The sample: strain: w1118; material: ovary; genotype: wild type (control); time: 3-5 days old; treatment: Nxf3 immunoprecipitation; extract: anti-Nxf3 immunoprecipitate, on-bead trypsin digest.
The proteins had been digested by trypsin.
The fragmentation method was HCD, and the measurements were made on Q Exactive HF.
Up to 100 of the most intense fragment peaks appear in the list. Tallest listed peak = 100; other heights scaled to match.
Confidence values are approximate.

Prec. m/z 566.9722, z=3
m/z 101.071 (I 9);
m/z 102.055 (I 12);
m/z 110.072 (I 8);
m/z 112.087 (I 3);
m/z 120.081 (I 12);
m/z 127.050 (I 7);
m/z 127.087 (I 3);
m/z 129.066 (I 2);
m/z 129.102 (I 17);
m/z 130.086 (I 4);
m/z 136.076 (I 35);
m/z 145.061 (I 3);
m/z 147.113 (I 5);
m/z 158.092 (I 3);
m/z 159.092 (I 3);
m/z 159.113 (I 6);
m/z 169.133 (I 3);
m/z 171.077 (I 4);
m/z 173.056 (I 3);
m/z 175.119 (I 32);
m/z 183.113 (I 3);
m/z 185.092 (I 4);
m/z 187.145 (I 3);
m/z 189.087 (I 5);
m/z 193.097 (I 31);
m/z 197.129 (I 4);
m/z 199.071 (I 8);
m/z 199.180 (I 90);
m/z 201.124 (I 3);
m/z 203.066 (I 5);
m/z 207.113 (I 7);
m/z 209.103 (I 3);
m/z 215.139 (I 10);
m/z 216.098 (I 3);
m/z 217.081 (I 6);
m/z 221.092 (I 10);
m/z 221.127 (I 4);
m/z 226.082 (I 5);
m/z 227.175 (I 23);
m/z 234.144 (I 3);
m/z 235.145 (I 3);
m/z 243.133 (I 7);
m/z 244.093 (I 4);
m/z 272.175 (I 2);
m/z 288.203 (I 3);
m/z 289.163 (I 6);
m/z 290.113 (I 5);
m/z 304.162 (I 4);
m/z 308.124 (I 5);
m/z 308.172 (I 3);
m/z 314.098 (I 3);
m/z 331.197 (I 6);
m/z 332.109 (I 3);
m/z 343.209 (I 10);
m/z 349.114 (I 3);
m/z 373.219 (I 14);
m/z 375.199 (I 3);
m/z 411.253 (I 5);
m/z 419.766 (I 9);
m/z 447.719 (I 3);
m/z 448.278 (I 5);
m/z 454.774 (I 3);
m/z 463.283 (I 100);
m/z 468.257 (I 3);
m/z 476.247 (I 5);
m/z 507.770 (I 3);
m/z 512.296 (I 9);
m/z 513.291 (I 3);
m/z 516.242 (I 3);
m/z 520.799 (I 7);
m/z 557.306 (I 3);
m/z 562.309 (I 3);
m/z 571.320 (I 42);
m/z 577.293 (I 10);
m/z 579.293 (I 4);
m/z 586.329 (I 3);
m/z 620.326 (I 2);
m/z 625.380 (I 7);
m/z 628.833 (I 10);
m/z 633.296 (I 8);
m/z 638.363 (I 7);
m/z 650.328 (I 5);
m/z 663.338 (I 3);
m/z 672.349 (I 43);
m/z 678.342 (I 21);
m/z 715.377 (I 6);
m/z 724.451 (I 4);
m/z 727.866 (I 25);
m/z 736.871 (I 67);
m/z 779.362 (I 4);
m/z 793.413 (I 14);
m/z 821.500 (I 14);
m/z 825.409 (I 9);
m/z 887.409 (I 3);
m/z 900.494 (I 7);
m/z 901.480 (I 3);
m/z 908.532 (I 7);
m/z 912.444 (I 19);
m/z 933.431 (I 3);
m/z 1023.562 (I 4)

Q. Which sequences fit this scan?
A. IIESDTDSPVIRPTR 0.99

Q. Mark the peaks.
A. y1 = 175.119, y3 = 373.219, y7++ = 419.766, y8++ = 463.283, y9++ = 520.799, y10++ = 571.320, y11++ = 628.833, y12++ = 672.349, y13++ = 736.871, y14++ = 793.413, b2 = 227.175, y1-NH3 = 158.092, y4-NH3 = 512.296, y5-NH3 = 625.380, y6-NH3 = 724.451, y7-NH3 = 821.500, y7-NH3++ = 411.253, y8-NH3 = 908.532, y8-NH3++ = 454.774, y9-NH3 = 1023.562, y10-H2O++ = 562.309, y11-NH3++ = 620.326, y12-H2O++ = 663.338, y13-H2O++ = 727.866, a2 = 199.180, int. PV-CO = 169.133, int. SP = 185.092, int. ES-CO = 189.087, int. PV = 197.129, int. ES-H2O = 199.071, int. SD = 203.066, int. IE-CO = 215.139, int. ES = 217.081, int. IE = 243.133, int. ESD-H2O = 314.098, int. ESD = 332.109, E immonium = 102.055, R-NH3 immonium = 112.087
Apparently also in the isolation window: GYSFTTTAER, charge 2, m/z 566.77; its peaks: b2 = 221.092, y2 = 304.162, b3 = 308.124, y3 = 375.199, y4 = 476.247, y5 = 577.293, y6 = 678.342, y7 = 825.409, y8 = 912.444